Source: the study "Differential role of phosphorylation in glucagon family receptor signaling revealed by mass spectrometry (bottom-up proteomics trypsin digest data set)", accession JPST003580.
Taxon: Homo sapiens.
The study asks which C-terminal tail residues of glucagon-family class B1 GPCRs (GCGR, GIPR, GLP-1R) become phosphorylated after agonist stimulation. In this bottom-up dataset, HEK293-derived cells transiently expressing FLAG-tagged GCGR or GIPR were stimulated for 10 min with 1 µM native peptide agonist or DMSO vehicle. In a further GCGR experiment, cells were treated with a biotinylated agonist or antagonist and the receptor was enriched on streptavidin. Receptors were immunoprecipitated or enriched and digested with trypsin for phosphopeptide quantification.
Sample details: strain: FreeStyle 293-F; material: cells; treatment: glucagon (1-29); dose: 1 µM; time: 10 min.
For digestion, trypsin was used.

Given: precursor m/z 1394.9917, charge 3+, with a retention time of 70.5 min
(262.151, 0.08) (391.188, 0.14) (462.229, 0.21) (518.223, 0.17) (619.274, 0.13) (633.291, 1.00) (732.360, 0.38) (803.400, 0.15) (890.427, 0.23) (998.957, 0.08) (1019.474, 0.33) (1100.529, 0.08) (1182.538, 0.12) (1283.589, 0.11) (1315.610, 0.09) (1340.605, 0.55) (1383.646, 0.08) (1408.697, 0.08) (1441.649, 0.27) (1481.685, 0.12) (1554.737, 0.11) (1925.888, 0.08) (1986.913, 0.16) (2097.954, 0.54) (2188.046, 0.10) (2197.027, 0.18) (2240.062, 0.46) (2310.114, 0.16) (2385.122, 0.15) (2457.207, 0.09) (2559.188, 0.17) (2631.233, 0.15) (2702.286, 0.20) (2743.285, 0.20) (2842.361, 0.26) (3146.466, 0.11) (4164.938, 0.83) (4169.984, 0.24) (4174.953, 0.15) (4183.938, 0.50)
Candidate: FFPYDEIETEAVLAIDDDIIMLTSDELQFGYEVWR
ID confidence: tentative
Other contenders: PYSPYDSQYHETTLKGGMFAGQLTKVGM(+15.99)QQMFALGER - doubtful
More than one sequence is compatible with the scan.
Neutral mass: 4181.953 Da
What each peak is, taking the likeliest candidate:
(262.151, 0.08) [?] (391.188, 0.14) [?] (462.229, 0.21) [?] (518.223, 0.17) [?] (619.274, 0.13) [?] (633.291, 1.00) [?] (732.360, 0.38) [?] (803.400, 0.15) [?] (890.427, 0.23) [?] (998.957, 0.08) [?] (1019.474, 0.33) [?] (1100.529, 0.08) [?] (1182.538, 0.12) [?] (1283.589, 0.11) [?] (1315.610, 0.09) [?] (1340.605, 0.55) [?] (1383.646, 0.08) [?] (1408.697, 0.08) [?] (1441.649, 0.27) [b12] (1481.685, 0.12) [?] (1554.737, 0.11) [b13] (1925.888, 0.08) [?] (1986.913, 0.16) [?] (2097.954, 0.54) [?] (2188.046, 0.10) [?] (2197.027, 0.18) [b19] (2240.062, 0.46) [?] (2310.114, 0.16) [b20] (2385.122, 0.15) [?] (2457.207, 0.09) [?] (2559.188, 0.17) [?] (2631.233, 0.15) [?] (2702.286, 0.20) [?] (2743.285, 0.20) [?] (2842.361, 0.26) [?] (3146.466, 0.11) [?] (4164.938, 0.83) [?] (4169.984, 0.24) [?] (4174.953, 0.15) [?] (4183.938, 0.50) [?]